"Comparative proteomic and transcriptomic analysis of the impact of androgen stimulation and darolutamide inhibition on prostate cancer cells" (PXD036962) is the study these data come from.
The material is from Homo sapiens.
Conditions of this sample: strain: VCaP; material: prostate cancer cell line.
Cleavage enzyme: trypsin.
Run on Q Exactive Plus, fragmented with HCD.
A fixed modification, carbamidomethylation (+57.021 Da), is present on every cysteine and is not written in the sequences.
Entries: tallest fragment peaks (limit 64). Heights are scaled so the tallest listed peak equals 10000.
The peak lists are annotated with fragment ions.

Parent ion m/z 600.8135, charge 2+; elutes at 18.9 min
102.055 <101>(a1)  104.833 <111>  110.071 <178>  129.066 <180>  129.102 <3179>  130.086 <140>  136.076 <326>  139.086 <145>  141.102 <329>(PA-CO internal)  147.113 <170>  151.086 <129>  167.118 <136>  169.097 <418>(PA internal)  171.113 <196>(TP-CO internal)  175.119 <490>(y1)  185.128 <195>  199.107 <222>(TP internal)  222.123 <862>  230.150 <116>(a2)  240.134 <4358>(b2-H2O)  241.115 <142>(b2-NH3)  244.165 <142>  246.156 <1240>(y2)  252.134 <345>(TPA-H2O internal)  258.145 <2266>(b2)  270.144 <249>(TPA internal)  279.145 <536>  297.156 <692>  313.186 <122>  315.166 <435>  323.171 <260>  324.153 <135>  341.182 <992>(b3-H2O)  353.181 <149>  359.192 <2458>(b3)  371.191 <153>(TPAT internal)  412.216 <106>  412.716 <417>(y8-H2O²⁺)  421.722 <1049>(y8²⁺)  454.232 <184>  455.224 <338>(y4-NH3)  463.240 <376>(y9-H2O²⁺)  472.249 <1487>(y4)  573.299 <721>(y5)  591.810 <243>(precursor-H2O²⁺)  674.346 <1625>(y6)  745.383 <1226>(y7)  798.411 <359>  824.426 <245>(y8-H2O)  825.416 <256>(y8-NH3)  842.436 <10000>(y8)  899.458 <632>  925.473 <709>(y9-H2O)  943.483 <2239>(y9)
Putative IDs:
- EKTPATTPEAR (0.99)
PTMs: none; Formula: C50H85N15O19; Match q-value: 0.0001; Protein: THO complex subunit 2 (THOC2, Q8NI27); Organism: Homo sapiens; Observed mass: 1199.612 Da; Order not fixed by the main ion series: E1-K2, P8-E9